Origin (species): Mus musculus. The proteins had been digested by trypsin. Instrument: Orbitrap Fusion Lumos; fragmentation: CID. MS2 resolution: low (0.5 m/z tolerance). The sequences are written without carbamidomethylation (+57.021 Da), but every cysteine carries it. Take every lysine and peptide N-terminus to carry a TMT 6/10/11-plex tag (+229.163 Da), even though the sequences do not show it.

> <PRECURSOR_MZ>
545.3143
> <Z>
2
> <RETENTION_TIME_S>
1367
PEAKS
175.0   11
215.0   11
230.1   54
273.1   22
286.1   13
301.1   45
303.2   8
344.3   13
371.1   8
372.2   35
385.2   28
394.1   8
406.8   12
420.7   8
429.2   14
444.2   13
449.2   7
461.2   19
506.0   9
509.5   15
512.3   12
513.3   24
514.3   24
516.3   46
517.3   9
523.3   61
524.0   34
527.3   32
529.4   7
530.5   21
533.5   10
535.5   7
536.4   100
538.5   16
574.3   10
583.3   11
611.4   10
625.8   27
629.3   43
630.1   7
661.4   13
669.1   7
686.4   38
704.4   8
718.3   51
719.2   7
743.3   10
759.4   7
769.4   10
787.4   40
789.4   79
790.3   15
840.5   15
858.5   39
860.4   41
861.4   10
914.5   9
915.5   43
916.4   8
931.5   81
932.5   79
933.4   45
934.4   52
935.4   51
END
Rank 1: AAGSLGTAGR (confident)
Modified residues: only the fixed ones | Calculated monoisotopic mass: 1088.6141 Da | Share of listed intensity explained: 48% | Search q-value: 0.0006 | From protein: Protein Wnt-2b (Wnt2b, O70283) | Organism: Mus musculus
Peaks accounted for:
ion	m/z
y1	175.0
y2-NH3	215.0
a1	273.1
y3-NH3	286.1
b1	301.1
y3	303.2
a2	344.3
b2	372.2
b3	429.2
y5	461.2
b4	516.3
b4 isotope	517.3
prec-H2O(2+)	536.4
y6	574.3
b5-H2O	611.4
b5	629.3
b5 isotope	630.1
y7	661.4
b6	686.4
y8	718.3
y8 isotope	719.2
a7	759.4
b7-H2O	769.4
b7	787.4
y9	789.4
y9 isotope	790.3
b8-H2O	840.5
b8	858.5
b9	915.5
b9 isotope	916.4